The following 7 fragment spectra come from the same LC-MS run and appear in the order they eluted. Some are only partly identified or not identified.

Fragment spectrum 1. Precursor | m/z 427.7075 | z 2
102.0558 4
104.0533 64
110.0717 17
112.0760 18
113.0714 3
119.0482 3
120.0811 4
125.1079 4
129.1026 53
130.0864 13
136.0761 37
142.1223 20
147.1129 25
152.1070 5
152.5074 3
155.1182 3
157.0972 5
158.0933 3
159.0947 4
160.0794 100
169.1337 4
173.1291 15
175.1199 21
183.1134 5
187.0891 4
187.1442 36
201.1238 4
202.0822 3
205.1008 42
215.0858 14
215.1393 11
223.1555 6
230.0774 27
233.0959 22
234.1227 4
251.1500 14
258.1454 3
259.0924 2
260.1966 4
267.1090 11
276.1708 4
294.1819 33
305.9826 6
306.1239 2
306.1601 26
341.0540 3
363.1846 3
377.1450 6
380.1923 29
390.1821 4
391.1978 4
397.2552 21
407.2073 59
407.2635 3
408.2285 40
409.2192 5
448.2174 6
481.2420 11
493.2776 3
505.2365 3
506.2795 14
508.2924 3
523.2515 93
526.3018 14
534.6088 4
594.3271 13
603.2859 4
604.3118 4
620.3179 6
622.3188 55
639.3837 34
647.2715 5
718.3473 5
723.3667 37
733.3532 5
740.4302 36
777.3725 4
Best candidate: MTVN[+0.9840]NFK, very high, 98%
Elemental formula: C37H59N9O12S
Matched intensity: 41%
Protein: DUF3298 domain-containing protein (CD630_35800, Q181I4)
Peaks accounted for: 523.2515 y4 | 104.0533 immonium M | 622.3188 y5 | 129.1026 y1-18 | 205.1008 a2 | 408.2285 y3 | 723.3667 y6 | 294.1819 y2 | 147.1129 y1 | 233.0959 b2 | 215.0858 b2-18 | 130.0864 y1-17 | 377.1450 internal-N[+0.9840]NF | 120.0811 immonium F | 391.1978 y3-17 | 276.1708 y2-18

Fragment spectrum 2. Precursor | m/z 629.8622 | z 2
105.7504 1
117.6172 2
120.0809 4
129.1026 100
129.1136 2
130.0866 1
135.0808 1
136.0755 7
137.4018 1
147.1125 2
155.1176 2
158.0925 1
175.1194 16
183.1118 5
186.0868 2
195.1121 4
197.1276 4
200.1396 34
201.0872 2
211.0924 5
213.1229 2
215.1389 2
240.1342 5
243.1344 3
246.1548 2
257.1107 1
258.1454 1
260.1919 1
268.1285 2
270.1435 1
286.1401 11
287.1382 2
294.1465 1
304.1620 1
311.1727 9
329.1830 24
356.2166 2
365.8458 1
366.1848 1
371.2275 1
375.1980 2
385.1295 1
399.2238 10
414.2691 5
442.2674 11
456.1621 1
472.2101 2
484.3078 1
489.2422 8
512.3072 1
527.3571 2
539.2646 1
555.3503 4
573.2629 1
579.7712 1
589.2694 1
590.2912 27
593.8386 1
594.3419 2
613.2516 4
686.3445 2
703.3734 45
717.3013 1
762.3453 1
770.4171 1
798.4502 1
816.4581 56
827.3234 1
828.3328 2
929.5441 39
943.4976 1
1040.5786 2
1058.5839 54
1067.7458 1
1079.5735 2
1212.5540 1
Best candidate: AKEIILTNAER selected as M+1, very high, 99%
Elemental formula: C54H96N16O18
Matched intensity: 67%
Protein: Ribonuclease Y (rny, Q18BJ3)
Peaks accounted for: 816.4581 y7 | 1058.5839 y9 | 703.3734 y6 | 929.5441 y8 | 200.1396 b2 | 590.2912 y5 | 329.1830 b3 | 175.1194 y1 | 442.2674 b4 | 311.1727 b3-18 | 489.2422 y4 | 414.2691 a4 | 240.1342 internal-KE-18 | 183.1118 b2-17 | 555.3503 b5 | 197.1276 internal-LT-18 | 243.1344 internal-EI | 527.3571 a5 | 129.1136 immonium R | 215.1389 internal-LT | 1040.5786 y9-18 | 356.2166 internal-EII | 686.3445 y6-17 | 594.3419 y10^2+i | 287.1382 y2-17 | 186.0868 internal-NA | 375.1980 y3 | 201.0872 internal-AE | 371.2275 internal-KEI | 573.2629 y5-17 | 593.8386 y10^2 | 158.0925 y1-17 | 258.1454 internal-KE | 304.1620 y2 | 798.4502 y7-18

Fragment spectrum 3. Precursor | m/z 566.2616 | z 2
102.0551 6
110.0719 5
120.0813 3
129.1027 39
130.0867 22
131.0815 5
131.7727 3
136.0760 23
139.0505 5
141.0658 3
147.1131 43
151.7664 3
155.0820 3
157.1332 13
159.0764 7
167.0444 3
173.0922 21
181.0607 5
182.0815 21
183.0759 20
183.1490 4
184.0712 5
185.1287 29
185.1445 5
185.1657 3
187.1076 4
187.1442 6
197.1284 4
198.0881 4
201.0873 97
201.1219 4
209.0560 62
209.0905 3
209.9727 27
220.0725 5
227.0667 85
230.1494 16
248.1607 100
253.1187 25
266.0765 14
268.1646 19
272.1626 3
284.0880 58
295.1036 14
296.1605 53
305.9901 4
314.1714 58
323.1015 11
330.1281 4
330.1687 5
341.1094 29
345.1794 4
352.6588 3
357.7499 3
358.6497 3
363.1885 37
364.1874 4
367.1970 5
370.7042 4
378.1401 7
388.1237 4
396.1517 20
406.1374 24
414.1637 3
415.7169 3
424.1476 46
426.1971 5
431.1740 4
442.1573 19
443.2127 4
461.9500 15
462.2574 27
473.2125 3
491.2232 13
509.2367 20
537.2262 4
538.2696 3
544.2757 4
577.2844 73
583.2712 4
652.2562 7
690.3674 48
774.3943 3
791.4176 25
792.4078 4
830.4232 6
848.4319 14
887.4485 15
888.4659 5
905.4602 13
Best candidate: EN[-17.0265]GGTLDVDTK, moderate, 75%
Peaks accounted for: 248.1607 y2 | 227.0667 b2 | 577.2844 y5 | 209.0560 b2-18 | 284.0880 b3 | 690.3674 y6 | 424.1476 b5-18 | 147.1131 y1 | 129.1027 y1-18 | 363.1885 y3 | 341.1094 b4 | 462.2574 y4 | 791.4176 y7 | 130.0867 y1-17 | 442.1573 b5 | 230.1494 y2-18 | 887.4485 y9-18 | 266.0765 b3-18 | 848.4319 y8 | 905.4602 y9 | 323.1015 b4-18 | 159.0764 internal-GT | 652.2562 b7-18 | 830.4232 y8-18 | 102.0551 a1 | 131.0815 internal-GT-28 | 330.1687 internal-TLD | 345.1794 y3-18 | 330.1281 internal-DVD | 537.2262 b6-18 | 443.2127 internal-LDVD | 414.1637 a5 | 415.7169 y8-18^2 | 774.3943 y7-17 | 272.1626 internal-GTL | 141.0658 internal-GT-18

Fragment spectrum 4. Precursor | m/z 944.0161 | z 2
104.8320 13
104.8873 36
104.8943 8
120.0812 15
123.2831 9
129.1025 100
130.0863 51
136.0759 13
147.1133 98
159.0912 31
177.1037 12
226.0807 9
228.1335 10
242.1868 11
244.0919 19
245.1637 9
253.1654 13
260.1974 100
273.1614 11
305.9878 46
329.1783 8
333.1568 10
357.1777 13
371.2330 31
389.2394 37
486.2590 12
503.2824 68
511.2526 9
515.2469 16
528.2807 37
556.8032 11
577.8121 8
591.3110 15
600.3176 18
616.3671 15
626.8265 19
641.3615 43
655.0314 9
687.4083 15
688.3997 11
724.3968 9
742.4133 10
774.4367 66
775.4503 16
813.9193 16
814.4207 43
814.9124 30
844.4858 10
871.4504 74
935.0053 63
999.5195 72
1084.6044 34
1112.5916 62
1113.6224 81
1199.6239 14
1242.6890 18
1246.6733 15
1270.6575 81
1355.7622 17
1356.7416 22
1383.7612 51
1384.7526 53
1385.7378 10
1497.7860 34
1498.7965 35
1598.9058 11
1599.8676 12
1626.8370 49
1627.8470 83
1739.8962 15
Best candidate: LREEITEQISALNELK selected as M+1, very high, 99%
Elemental formula: C81H140N22O29
Matched intensity: 77%
Protein: Formate acetyltransferase (plfB, Q189V5)
Peaks accounted for: 129.1025 y1-18 | 260.1974 y2 | 147.1133 y1 | 1627.8470 b14+i | 1270.6575 b11 | 871.4504 b7 | 999.5195 b8 | 503.2824 y4 | 774.4367 y7 | 935.0053 precursor-17^2 | 1112.5916 b9 | 1384.7526 b12+i | 130.0863 y1-17 | 1383.7612 b12 | 1626.8370 b14 | 641.3615 b5 | 814.4207 b14^2+i | 528.2807 b4 | 389.2394 y3 | 1498.7965 b13+i | 1084.6044 a9 | 1497.7860 b13 | 371.2330 a3 | 244.0919 internal-NE | 626.8265 b11-18^2 | 600.3176 b10^2 | 1355.7622 a12 | 813.9193 b14^2 | 591.3110 b10-18^2 | 687.4083 y6 | 1739.8962 b15 | 616.3671 y5 | 1199.6239 b10 | 253.1654 b2-17 | 357.1777 internal-LNE | 486.2590 y4-17 | 242.1868 y2-18 | 556.8032 b9^2 | 742.4133 b6 | 228.1335 internal-LN | 226.0807 internal-NE-18 | 724.3968 b6-18 | 511.2526 b4-17

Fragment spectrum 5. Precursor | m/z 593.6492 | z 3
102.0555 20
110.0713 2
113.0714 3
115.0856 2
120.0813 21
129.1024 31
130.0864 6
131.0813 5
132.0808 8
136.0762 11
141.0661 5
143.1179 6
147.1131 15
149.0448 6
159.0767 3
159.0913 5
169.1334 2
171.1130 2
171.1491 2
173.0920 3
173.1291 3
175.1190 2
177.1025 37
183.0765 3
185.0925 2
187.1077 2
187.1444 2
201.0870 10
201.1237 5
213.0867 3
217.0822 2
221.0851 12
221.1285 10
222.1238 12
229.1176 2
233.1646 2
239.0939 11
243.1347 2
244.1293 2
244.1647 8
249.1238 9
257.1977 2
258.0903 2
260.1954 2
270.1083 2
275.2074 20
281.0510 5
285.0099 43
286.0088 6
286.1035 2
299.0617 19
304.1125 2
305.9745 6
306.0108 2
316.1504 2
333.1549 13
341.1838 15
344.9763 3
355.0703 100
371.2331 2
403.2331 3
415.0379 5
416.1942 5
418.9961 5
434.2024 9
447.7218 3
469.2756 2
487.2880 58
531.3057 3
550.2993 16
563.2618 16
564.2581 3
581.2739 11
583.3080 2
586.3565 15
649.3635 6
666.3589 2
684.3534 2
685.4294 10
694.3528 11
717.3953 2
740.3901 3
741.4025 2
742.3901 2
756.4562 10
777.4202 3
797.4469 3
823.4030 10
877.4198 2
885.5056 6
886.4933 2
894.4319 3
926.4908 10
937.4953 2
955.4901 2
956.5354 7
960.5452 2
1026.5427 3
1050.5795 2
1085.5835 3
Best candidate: [+57.0215]-FQTFIEAEAVVPDKK, moderate, 75%
Peaks accounted for: 487.2880 y4 | 177.1025 a1 | 129.1024 y1-18 | 120.0813 immonium F | 102.0555 immonium E | 275.2074 y2 | 563.2618 b4-18 | 586.3565 y5 | 341.1838 internal-PDK | 147.1131 y1 | 333.1549 b2 | 694.3528 b5 | 581.2739 b4 | 823.4030 b6 | 685.4294 y6 | 756.4562 y7 | 434.2024 b3 | 956.5354 y9 | 885.5056 y8 | 130.0864 y1-17 | 416.1942 b3-18 | 894.4319 b7 | 1085.5835 y10 | 666.3589 a5 | 257.1977 y2-18 | 469.2756 y4-18 | 187.1077 y3-17^2 | 877.4198 b7-17

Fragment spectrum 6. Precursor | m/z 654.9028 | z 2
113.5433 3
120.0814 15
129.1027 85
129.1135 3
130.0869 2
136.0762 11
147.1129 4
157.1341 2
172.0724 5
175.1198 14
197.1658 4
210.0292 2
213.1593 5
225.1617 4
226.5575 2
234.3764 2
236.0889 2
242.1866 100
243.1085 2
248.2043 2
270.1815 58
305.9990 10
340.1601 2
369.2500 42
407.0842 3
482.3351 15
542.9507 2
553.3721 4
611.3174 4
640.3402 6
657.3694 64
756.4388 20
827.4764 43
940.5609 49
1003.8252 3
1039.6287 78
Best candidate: [+57.0215]-VIVLAVPSQAVR, moderate, 70%
Peaks accounted for: 242.1866 a2 | 129.1027 a1 | 1039.6287 y10 | 657.3694 y6 | 270.1815 b2 | 940.5609 y9 | 827.4764 y8 | 369.2500 b3 | 756.4388 y7 | 482.3351 b4 | 175.1198 y1 | 640.3402 y6-17 | 213.1593 internal-IV | 553.3721 b5 | 129.1135 immonium R

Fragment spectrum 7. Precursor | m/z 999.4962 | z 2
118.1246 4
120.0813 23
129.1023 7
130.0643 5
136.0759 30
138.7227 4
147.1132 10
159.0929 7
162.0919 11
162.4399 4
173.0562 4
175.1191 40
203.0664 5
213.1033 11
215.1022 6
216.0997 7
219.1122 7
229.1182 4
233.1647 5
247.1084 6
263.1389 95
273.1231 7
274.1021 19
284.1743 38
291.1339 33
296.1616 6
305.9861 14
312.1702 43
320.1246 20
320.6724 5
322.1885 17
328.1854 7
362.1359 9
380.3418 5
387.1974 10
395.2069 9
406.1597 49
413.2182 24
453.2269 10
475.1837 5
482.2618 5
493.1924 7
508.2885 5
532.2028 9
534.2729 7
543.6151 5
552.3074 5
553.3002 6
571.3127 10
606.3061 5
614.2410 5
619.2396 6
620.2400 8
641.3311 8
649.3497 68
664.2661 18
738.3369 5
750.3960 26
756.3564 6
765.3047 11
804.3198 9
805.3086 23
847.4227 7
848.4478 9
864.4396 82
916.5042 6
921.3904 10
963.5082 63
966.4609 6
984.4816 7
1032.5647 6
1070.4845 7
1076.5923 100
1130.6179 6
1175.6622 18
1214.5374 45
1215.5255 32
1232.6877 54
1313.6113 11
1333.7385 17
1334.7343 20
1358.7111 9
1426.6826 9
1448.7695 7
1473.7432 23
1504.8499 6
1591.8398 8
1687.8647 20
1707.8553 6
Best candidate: TGDILALVGSSSGAAYFPDR selected as M+1, moderate, 80%
Peaks accounted for: 1214.5374 y12 | 175.1191 y1 | 136.0759 immonium Y | 120.0813 immonium F | 274.1021 b3 | 1313.6113 y13 | 387.1974 y3 | 571.3127 b6 | 1426.6826 y14 | 534.2729 y4 | 1070.4845 y10 | 273.1231 y2-17 | 1707.8553 b18 | 553.3002 b6-18 | 482.2618 b5-18

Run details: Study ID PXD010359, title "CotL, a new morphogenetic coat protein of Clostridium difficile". Derived from Clostridioides difficile 630. Conditions of this sample: strain: 630; material: spores; extract: total spore proteins, urea 8 M. Cleaved with trypsin. Peptides were fragmented with HCD and the spectra were recorded on Q Exactive HF.